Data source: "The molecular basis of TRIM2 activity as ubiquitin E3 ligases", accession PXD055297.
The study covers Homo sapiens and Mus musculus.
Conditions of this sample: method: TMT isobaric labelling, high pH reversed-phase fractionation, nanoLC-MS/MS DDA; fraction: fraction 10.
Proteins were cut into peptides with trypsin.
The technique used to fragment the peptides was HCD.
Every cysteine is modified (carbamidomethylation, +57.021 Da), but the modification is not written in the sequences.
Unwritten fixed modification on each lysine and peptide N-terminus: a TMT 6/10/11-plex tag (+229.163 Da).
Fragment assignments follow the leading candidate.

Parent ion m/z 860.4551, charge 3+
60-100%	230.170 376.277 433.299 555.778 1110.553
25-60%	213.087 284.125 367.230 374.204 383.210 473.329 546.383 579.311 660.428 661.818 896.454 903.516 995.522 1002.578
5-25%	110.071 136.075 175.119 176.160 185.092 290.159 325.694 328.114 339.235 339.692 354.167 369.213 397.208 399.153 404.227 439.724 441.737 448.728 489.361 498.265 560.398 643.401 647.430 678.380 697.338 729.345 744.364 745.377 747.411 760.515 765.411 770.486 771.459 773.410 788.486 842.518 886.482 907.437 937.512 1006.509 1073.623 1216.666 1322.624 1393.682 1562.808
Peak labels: 376.277 = y1, 433.299 = y2, 546.383 = y3, 660.428 = y4, 788.486 = y5, 903.516 = y6, 1002.578 = y7, 1073.623 = y8, 367.230 = b1, 579.311 = b3, 290.159 = b3++, 678.380 = b4, 339.692 = b4++, 765.411 = b5, 383.210 = b5++, 896.454 = b6, 448.728 = b6++, 995.522 = b7, 498.265 = b7++, 1110.553 = b8, 555.778 = b8++, 1322.624 = b10, 661.818 = b10++, 697.338 = b11++, 643.401 = y4-NH3, 771.459 = y5-NH3, 886.482 = y6-NH3, 374.204 = b5-H2O++, 439.724 = b6-H2O++, 339.235 = a1, 185.092 = internal-PD-CO, 213.087 = internal-PD, 284.125 = internal-PDA, 328.114 = internal-DPD, 397.208 = internal-PDAL, 399.153 = internal-DPDA, 110.071 = H immonium, 230.170 = whole tag
Leading candidate: HPDVSMVDPDALAVDQNLGK
Estimated confidence: very strong
Molecular formula: C106[13C]8H185N27[15N]2O36S | Monoisotopic mass: 2578.3467 Da | Precursor error: -1.2 ppm | Share of listed intensity explained: 79% | Cleavages seen: 17 of 19 | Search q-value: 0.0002 | Source protein: Microtubule-associated protein 1B (Map1b, P14873) | Protein positions: 2210-2229 | Taxon: Mus musculus | Measured neutral mass: 2578.343 Da